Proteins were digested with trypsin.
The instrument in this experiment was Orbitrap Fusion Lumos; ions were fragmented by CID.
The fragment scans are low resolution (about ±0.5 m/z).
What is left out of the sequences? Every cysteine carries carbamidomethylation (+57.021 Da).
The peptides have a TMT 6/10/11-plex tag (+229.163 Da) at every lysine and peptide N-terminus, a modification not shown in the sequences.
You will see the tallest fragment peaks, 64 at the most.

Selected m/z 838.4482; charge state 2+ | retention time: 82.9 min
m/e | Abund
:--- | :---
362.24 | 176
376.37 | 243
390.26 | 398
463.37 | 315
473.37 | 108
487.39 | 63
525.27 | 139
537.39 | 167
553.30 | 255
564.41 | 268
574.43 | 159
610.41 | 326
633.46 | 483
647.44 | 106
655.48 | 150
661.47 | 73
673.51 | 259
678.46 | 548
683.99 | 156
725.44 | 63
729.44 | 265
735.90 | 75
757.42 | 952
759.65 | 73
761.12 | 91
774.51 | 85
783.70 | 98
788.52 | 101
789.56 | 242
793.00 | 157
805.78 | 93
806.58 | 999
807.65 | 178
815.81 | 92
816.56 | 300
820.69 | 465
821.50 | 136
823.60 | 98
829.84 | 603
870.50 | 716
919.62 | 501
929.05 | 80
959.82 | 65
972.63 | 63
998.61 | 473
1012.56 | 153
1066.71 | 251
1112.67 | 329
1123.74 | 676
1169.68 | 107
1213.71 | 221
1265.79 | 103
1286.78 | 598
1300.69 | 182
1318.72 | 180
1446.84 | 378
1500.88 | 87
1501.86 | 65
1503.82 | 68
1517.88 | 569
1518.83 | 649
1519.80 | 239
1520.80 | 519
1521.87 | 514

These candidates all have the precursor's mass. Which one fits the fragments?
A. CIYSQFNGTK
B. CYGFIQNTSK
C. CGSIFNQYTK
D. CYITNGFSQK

Option B, CYGFIQNTSK. Matching the b and y ions to the spectrum gives 4 for A, 18 for B, 5 for C and 6 for D.

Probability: 0.99
Marked peaks:
mz,ion
376.37,y(1)
463.37,y(2)
564.41,y(3)
678.46,y(4)
806.58,y(5)
919.62,y(6)
1066.71,y(7)
1123.74,y(8)
1286.78,y(9)
390.26,b(1)
553.30,b(2)
610.41,b(3)
757.42,b(4)
870.50,b(5)
998.61,b(6)
1112.67,b(7)
1213.71,b(8)
1300.69,b(9)
661.47,y(4)-NH3
788.52,y(5)-H2O
789.56,y(5)-NH3
362.24,a(1)
525.27,a(2)
729.44,a(4)
829.84,precursor-H2O^2
807.65,y(5) iso1